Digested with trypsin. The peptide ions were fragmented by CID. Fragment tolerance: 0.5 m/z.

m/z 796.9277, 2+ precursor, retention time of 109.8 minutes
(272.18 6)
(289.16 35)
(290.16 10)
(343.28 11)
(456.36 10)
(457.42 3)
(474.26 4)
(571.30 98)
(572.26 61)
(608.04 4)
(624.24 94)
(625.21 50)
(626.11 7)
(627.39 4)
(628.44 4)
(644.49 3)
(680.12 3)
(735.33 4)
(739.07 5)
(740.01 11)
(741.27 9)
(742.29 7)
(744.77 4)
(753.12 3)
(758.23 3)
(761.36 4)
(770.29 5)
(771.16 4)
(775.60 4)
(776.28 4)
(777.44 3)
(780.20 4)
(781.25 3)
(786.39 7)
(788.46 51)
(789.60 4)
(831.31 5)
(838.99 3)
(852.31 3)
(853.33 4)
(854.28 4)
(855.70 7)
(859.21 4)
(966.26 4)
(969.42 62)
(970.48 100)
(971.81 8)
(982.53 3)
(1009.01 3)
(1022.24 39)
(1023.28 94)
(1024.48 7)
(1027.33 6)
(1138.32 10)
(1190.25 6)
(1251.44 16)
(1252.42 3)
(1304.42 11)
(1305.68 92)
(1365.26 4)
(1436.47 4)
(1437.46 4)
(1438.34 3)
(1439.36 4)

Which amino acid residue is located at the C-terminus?
Arginine, written R.

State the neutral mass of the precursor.
It comes to 1591.841 Da, via (m/z − 1.00728) × 2.

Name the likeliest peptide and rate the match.
(+229.16)-ILDGLLDGYDNR
How sure: 0.99

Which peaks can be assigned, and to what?
289.16 -> y2+, 624.24 -> y5+, 852.31 -> y7+, 1022.24 -> y9+, 343.28 -> b1+, 456.36 -> b2+, 571.30 -> b3+, 741.27 -> b5+, 969.42 -> b7+, 1304.42 -> b10+, 272.18 -> y2-NH3+, 457.42 -> b2+ iso1, 625.21 -> y5+ iso1

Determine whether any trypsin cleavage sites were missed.
No site was missed.